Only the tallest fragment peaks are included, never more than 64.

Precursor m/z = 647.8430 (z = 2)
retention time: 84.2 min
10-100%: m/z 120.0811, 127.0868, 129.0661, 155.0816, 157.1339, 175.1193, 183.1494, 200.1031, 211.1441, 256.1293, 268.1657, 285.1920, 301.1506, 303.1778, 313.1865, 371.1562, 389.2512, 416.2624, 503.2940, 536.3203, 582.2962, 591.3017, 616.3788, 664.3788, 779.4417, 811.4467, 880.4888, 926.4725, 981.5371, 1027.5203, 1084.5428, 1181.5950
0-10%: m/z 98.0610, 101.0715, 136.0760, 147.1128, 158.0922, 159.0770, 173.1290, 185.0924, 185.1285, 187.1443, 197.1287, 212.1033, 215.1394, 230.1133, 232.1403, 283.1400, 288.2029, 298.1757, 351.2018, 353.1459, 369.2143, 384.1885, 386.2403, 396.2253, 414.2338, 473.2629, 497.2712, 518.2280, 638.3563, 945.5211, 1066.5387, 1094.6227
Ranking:
* LPGTDFQFTIR: 99%
Formula: C60H91N15O17
Calculated mass: 1293.6717 Da
Error: -0.2 ppm
Explained intensity: 53%
Cleavages seen: 10 of 10
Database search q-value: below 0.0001
Stretches of unproven order: none
Peak labels:
  175.1193 y1
  288.2029 y2
  389.2512 y3
  536.3203 y4
  664.3788 y5
  811.4467 y6
  926.4725 y7
  1027.5203 y8
  1084.5428 y9
  1181.5950 y10
  591.3017 y10 2+
  211.1441 b2
  268.1657 b3
  369.2143 b4
  158.0922 y1-NH3
  1066.5387 y9-H2O
  582.2962 y10-H2O 2+
  351.2018 b4-H2O
  183.1494 a2
  127.0868 int PG-CO
  155.0816 int PG
  159.0770 int GT
  187.1443 int TI-CO
  197.1287 int TI-H2O
  215.1394 int TI
  256.1293 int PGT
  371.1562 int PGTD
  518.2280 int PGTDF
  101.0715 immonium Q
  120.0811 immonium F
Apparently also in the isolation window: GAALTTYLSLAGR [z=2] - b2 129.0661, b3 200.1031, y2 232.1403, y3 303.1778, b4 313.1865, b5 414.2338, y4 416.2624, y5 503.2940, y6 616.3788, y7 779.4417, y8 880.4888, y9 981.5371, y10 1094.6227

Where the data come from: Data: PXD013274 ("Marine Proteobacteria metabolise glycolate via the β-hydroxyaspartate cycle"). Taxonomy: Paracoccus denitrificans PD1222. Sample details: strain: PD1222; material: cells; time: mid-exponential phase; extract: SDS lysate, tryptic peptides (SP3). Proteins were subjected to digestion with trypsin. Tandem mass spectra were obtained on Q Exactive.